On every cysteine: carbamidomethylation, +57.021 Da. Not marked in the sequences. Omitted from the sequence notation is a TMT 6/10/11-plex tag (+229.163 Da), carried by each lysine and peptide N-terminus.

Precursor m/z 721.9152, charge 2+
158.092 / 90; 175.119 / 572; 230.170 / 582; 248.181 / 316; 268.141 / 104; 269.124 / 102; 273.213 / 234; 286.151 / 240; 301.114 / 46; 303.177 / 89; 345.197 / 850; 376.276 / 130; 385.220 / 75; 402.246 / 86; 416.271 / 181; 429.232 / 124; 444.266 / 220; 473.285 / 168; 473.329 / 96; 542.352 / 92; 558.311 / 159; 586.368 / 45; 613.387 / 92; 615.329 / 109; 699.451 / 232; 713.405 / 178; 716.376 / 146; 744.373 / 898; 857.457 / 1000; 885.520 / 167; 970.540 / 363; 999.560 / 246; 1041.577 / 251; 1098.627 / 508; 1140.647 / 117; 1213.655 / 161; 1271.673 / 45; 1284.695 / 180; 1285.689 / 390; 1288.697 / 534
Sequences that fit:
- DVNGELIAVQR, probability 99%
Mods: only the fixed ones | Calculated mass: 1441.8092 Da | Precursor error: +4.6 ppm | Explained intensity: 75% | Bond coverage: 10 of 10 | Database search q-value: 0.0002 | Species: Homo sapiens | Residues whose order the peaks leave open: none
Assignments:
ion	m/z
y1-NH3	158.09
y1	175.12
tag ion	230.17
y2-NH3	286.15
internal-NGE	301.11
y2	303.18
b1	345.20
y3-NH3	385.22
y3	402.25
a2	416.27
b2	444.27
y4	473.29
b3	558.31
y5	586.37
b4	615.33
y6	699.45
precursor-NH3²⁺	713.41
a5	716.38
b5	744.37
b6	857.46
y8	885.52
b7	970.54
y9	999.56
b8	1041.58
y10	1098.63
b9	1140.65

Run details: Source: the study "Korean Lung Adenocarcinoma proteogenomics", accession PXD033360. The sample derives from Homo sapiens. Sample conditions: material: lung tissue; clinical group: never-smoker lung adenocarcinoma without EGFR or ALK alteration; extract: tryptic peptides, high-pH reversed-phase fraction, global proteome; fraction: 3. Peptides were generated by digestion with trypsin. Instrument and fragmentation method: Q Exactive, HCD.